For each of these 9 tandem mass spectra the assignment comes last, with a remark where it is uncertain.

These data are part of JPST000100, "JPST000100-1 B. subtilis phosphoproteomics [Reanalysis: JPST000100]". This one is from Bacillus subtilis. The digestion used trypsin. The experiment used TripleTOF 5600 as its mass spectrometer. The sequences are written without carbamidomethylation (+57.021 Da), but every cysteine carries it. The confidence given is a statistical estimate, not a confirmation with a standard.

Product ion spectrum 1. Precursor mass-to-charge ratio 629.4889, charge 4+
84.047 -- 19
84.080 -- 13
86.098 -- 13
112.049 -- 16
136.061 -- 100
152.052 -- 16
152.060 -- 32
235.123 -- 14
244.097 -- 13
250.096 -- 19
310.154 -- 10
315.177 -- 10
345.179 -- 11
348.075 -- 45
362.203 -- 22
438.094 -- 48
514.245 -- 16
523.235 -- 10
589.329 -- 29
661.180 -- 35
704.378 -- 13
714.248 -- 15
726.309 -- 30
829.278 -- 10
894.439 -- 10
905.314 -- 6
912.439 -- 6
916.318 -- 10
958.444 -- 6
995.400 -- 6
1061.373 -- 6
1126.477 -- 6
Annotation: no assignments
Possible sequences: unassigned

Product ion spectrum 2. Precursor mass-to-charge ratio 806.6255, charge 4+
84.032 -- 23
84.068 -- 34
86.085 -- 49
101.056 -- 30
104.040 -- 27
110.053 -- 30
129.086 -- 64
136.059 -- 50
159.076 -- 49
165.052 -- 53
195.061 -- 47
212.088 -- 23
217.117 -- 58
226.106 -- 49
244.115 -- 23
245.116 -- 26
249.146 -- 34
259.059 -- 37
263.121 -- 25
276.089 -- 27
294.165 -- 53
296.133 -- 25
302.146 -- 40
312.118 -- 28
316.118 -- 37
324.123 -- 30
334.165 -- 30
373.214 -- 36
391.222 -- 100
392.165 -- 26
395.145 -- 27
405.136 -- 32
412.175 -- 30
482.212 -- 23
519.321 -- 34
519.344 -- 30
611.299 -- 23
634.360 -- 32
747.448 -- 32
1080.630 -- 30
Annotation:
y4 519.321
y5 634.360
y6 747.448
y9 1080.630
Possible sequences:
1. MQEAS[Phospho]NGKDTMTGHWEIM[Oxidation]GLYIDKPFK | 0.30
2. MQEAS[Phospho]NGKDTM[Oxidation]TGHWEIMGLYIDKPFK | 0.10
3. M[Oxidation]QEAS[Phospho]NGKDTMTGHWEIMGLYIDKPFK | 0.05

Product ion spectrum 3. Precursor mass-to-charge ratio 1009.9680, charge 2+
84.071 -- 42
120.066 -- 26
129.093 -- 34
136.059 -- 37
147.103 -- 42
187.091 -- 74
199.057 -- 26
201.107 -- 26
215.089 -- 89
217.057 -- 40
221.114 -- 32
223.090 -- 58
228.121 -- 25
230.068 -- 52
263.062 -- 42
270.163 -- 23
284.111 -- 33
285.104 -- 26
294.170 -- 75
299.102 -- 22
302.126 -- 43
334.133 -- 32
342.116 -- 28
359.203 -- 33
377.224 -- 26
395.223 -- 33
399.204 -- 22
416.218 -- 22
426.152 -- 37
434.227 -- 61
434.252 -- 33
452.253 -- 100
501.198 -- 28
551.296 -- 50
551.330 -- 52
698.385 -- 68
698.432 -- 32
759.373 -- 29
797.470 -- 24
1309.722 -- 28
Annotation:
y3-H2O 377.224
y3 395.223
y4 452.253
y6 698.385
y7 797.470
Possible sequences:
1. DVSYM[Oxidation]DS[Phospho]TGLGVFVGTFK | 0.25
2. DVSY[Phospho]M[Oxidation]DSTGLGVFVGTFK | 0.20
3. DVSYM[Oxidation]DST[Phospho]GLGVFVGTFK | 0.15

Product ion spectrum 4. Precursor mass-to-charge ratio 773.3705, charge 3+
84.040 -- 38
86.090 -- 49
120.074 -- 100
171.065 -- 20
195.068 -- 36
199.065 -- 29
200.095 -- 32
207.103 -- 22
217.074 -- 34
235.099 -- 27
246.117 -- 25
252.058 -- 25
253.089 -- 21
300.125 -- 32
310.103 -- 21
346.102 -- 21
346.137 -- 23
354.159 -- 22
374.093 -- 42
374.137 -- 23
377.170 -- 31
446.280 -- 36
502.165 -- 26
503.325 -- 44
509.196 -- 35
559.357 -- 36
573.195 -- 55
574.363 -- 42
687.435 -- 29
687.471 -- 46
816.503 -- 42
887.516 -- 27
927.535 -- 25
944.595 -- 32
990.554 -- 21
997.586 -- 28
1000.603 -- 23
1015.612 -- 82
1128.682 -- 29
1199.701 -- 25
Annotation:
b3-H2O 346.137
y4 503.325
y5 574.363
y6 687.435
y7 816.503
y8-NH3 927.535
y9-H2O 997.586
y10 1128.682
y11 1199.701
Possible sequences:
1. ESFS[Phospho]PSEM[Oxidation]QAIAQELASLRK | 0.55
2. ESFSPS[Phospho]EM[Oxidation]QAIAQELASLRK | 0.15
3. ES[Phospho]FSPSEM[Oxidation]QAIAQELASLRK | 0.15

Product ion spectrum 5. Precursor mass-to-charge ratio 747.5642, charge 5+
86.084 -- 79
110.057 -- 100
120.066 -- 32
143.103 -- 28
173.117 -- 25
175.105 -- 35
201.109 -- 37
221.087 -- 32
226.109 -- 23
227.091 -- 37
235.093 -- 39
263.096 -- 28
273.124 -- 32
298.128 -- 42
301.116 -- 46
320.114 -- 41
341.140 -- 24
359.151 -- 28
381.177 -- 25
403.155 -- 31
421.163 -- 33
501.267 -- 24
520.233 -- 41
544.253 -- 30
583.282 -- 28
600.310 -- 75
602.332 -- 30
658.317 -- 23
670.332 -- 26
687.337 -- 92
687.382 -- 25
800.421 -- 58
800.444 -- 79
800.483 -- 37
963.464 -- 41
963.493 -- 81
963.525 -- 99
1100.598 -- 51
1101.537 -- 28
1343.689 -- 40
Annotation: no assignments
Possible sequences: unidentified

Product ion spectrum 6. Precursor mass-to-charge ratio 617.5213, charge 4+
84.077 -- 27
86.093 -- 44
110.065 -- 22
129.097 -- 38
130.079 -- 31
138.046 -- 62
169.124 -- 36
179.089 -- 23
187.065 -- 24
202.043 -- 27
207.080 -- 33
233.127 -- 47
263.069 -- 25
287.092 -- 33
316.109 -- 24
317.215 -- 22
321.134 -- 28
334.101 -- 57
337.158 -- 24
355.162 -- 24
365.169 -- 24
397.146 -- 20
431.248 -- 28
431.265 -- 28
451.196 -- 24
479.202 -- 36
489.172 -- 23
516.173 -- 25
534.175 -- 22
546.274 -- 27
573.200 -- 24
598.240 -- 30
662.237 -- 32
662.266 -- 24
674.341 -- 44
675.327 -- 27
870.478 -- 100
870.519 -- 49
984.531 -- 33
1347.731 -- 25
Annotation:
Imm-L/I 86.093
int. DAE 316.109
y3 317.215
b3 334.101
y4 431.265
b5-H2O 516.173
b5 534.175
y5 546.274
b7-CH4SO 598.240
b7 662.237
y6 674.341
y8 870.478
Possible sequences:
1. AM[Oxidation]DAEAGVM[Oxidation]IS[Phospho]ASHNPVQDNGIK | 0.55
2. AM[Oxidation]DAEAGVM[Oxidation]ISAS[Phospho]HNPVQDNGIK | 0.35

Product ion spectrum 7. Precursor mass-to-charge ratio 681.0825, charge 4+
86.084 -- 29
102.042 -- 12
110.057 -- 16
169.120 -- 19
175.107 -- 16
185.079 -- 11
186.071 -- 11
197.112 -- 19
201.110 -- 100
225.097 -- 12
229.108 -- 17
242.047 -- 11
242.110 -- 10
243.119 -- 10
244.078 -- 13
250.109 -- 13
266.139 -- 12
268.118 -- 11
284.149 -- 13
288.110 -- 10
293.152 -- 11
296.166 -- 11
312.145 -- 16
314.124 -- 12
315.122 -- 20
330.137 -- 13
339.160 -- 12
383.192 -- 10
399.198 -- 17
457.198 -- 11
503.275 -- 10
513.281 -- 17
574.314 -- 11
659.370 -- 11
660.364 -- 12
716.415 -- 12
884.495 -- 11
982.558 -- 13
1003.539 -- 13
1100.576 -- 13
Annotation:
b4-H2O 383.192
y4 503.275
y5 574.314
y11 1100.576
Possible sequences:
1. DITAS[Phospho]PVLSETAPTSAPSEAAAANEIK | 0.30
2. DITASPVLS[Phospho]ETAPTSAPSEAAAANEIK | 0.10
3. DIT[Phospho]ASPVLSETAPTSAPSEAAAANEIK | 0.05
4. DITASPVLSET[Phospho]APTSAPSEAAAANEIK | 0.05

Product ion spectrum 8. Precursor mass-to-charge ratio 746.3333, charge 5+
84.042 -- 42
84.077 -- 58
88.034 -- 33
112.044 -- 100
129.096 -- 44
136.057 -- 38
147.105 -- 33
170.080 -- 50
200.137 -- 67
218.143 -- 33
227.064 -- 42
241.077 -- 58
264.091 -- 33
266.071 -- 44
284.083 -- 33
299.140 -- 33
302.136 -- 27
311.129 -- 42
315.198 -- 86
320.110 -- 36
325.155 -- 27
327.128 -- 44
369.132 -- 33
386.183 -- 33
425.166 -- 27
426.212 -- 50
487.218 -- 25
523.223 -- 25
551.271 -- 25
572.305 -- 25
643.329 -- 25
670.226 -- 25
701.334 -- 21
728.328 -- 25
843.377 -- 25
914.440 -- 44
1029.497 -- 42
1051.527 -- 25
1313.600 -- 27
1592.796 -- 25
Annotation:
y3 315.198
y5 572.305
y6 643.329
y17++ 914.440
y9 1029.497
Possible sequences:
1. GSDES[Phospho]DDAKTEAQVQSTAEAGQDVAKEEQAQEPAK | 0.25
2. GSDESDDAKT[Phospho]EAQVQSTAEAGQDVAKEEQAQEPAK | 0.15
3. GS[Phospho]DESDDAKTEAQVQSTAEAGQDVAKEEQAQEPAK | 0.10
4. GSDESDDAKTEAQVQS[Phospho]TAEAGQDVAKEEQAQEPAK | 0.05

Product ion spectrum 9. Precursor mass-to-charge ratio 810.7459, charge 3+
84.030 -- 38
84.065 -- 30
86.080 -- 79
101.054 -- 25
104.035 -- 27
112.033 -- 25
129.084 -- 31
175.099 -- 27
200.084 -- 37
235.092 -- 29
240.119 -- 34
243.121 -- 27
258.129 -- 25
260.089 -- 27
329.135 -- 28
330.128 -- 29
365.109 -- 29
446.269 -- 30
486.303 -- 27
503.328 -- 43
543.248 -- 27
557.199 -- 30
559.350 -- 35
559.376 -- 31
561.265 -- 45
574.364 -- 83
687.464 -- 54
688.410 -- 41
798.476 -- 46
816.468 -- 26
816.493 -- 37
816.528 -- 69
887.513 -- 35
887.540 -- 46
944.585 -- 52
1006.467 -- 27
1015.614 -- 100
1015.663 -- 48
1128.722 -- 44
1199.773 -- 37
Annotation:
b5++ 330.128
y4-NH3 486.303
y4 503.328
b5-H3PO4 561.265
y5 574.364
y6 687.464
y7-H2O 798.476
y7 816.493
Possible sequences:
1. KESFS[Phospho]PSEMQAIAQELASLRK | 0.70
2. KES[Phospho]FSPSEMQAIAQELASLRK | 0.15
3. KESFSPS[Phospho]EMQAIAQELASLRK | 0.05